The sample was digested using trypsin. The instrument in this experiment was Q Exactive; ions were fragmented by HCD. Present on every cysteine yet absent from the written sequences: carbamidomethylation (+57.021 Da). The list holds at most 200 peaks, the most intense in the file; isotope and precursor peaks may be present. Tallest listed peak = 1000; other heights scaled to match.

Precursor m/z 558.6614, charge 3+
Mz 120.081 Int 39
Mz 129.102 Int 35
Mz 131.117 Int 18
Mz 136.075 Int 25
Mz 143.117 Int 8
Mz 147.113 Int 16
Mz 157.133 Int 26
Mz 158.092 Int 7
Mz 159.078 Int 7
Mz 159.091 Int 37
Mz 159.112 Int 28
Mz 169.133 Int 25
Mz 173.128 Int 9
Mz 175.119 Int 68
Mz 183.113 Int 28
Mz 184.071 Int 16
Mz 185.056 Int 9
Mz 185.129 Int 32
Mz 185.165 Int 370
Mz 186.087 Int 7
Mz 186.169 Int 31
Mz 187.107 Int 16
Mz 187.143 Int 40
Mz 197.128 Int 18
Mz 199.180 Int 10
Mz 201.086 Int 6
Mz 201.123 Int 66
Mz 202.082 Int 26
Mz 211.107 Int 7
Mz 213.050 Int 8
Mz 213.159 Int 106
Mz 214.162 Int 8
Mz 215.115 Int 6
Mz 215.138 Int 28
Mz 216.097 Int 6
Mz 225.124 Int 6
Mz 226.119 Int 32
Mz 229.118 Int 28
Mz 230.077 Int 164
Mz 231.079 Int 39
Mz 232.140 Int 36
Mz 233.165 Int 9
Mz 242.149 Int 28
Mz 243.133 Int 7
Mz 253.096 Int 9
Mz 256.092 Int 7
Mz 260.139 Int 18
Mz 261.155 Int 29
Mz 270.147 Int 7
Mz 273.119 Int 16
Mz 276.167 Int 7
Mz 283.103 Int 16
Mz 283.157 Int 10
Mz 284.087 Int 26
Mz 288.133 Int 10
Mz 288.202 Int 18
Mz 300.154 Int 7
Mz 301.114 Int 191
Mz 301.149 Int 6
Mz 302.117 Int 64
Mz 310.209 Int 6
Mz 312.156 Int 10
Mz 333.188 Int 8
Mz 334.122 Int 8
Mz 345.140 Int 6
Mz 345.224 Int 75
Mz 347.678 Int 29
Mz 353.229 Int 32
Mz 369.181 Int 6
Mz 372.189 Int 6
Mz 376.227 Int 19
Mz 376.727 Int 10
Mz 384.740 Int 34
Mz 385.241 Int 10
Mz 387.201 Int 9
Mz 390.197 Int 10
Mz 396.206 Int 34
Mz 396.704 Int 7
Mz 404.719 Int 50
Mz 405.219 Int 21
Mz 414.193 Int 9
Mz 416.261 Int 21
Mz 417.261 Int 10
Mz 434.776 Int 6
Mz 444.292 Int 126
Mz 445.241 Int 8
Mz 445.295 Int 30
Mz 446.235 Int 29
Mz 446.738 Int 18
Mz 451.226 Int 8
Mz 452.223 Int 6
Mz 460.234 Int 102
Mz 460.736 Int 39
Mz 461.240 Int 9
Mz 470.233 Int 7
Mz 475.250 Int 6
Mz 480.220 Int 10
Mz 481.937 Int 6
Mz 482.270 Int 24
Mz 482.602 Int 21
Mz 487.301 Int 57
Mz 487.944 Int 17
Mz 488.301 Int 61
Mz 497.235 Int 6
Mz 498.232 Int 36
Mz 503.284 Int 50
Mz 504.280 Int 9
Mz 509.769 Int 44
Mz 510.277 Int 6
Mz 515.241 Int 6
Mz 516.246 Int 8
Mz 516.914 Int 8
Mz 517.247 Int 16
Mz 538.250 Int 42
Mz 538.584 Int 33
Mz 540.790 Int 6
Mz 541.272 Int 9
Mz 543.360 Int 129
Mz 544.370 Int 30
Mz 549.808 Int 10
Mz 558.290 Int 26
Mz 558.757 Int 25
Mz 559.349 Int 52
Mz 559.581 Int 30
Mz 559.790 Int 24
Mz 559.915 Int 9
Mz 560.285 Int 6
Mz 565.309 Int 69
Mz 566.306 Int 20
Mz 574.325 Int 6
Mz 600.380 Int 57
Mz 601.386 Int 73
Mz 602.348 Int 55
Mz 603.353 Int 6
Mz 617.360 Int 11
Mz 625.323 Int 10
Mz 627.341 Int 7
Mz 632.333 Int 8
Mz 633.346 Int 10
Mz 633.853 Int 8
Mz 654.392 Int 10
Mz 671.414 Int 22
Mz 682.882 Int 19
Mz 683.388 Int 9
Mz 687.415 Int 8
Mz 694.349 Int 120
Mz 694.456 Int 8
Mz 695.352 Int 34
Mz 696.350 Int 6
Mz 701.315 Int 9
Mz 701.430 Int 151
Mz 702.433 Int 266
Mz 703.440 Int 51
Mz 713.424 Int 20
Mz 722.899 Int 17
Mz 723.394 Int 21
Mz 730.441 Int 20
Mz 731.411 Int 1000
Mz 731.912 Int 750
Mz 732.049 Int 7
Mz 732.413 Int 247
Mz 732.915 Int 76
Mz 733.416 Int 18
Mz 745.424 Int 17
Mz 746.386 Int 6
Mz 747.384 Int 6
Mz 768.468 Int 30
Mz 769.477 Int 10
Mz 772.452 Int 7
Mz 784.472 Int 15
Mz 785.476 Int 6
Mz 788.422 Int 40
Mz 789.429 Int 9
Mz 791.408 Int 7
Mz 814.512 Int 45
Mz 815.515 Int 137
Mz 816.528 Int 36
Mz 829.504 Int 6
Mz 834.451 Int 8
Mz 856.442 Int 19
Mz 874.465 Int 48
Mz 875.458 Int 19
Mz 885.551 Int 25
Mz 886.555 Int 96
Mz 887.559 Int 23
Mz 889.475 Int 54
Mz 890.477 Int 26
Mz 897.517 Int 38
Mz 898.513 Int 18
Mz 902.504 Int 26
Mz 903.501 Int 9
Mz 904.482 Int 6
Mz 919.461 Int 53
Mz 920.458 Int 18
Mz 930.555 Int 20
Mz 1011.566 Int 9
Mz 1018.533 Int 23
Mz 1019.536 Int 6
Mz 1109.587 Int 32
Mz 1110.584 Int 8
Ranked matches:
#1 VIPVRPDEPQVVLGR - 99%
PTMs: none | Chemical formula: C75H128N22O21 | Monoisotopic mass: 1672.9624 Da | Share of listed intensity explained: 50% | Measured neutral mass: 1672.962 Da
Labelled peaks:
158.09	y1-NH3
169.13	int PV-CO
175.12	y1
185.17	a2
186.17	a2 13C
197.13	int PV
213.16	b2
214.16	b2 13C
215.12	y2-NH3
226.12	int PQ
232.14	y2
310.21	b3
345.22	y3
353.23	int PVR
376.23	y7-NH3++
376.73	y7-NH3++ 13C
384.74	y7++
385.24	y7++ 13C
444.29	y4
445.24	b8-NH3++
445.30	y4 13C
487.94	y13+++
498.23	int RPDE
543.36	y5
565.31	int PVRPD
633.35	y11++
633.85	y11++ 13C
654.39	y6-NH3
671.41	y6
682.88	y12++
683.39	y12++ 13C
694.35	int PVRPDE
695.35	int PVRPDE 13C
696.35	int PVRPDE 13C2
722.90	y13-NH3++
723.39	y13-NH3++ 13C
731.41	y13++
731.91	y13++ 13C
732.41	y13++ 13C2
732.92	y13++ 13C3
768.47	y7
769.48	y7 13C
889.48	b8-NH3
890.48	b8-NH3 13C
897.52	y8
898.51	y8 13C
1109.59	y10
1110.58	y10 13C
Probably mixed in: NDALTLAQIR, charge 2, m/z 557.81; its peaks: b2 230.08, y2 288.20, b3 301.11, y3 416.26, y4 487.30, b5 515.24, y5 600.38, y6 701.43, y7 814.51, y8 885.55